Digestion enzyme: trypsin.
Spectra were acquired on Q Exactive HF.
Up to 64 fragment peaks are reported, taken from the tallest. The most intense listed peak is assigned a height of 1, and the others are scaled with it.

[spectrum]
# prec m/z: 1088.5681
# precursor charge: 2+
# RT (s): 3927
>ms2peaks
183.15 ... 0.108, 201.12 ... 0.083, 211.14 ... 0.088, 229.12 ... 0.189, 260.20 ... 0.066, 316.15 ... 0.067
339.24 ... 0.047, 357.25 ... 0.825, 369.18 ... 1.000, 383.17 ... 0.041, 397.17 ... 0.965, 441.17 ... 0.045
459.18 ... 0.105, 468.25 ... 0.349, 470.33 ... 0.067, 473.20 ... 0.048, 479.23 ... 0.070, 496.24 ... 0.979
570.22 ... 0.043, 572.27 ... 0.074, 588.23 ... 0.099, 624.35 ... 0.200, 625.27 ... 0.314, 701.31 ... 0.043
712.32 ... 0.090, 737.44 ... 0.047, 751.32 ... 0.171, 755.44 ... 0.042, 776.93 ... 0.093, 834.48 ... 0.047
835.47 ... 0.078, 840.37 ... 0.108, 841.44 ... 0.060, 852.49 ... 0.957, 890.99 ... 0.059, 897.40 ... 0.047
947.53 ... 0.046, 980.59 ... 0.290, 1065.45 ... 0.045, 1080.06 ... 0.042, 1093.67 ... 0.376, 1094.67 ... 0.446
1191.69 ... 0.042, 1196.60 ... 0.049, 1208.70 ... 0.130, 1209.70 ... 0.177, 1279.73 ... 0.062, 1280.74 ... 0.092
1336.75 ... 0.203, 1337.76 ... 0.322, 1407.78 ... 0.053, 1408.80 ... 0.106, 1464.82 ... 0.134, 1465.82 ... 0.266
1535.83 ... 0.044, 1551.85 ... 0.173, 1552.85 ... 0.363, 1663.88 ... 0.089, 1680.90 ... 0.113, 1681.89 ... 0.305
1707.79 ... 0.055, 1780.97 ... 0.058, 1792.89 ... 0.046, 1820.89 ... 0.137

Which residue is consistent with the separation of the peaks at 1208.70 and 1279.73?
For a gap of 71.03, the match is alanine (A), with residue mass 71.04.

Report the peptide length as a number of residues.
Residue count: 22.

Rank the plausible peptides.
[Gln->pyro-Glu]-QGDIVESGAGADIKPGNNLPLK [secure, 99%]

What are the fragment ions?
y2 260.20, y3 357.25, y4 470.33, y7 755.44, y8 852.49, y9 980.59, y10 1093.67, y11 1208.70, y12 1279.73, y13 1336.75, y14 1407.78, y15 1464.82, y16 1551.85, y17 1680.90, b4 397.17, b5 496.24, b7 712.32, b9 840.37, b10 897.40, y3-18 339.24, y8-17 835.47, y17-17 1663.88, b8-18 751.32, b12-18 1065.45, a4 369.18, a5 468.25, parent-17^2+ 1080.06, int(LP-28) 183.15, int(DI-28) 201.12, int(LP) 211.14, int(DI) 229.12, int(VES) 316.15, int(PGNN) 383.17, y10 iso1 1094.67, y11 iso1 1209.70, y12 iso1 1280.74, y13 iso1 1337.76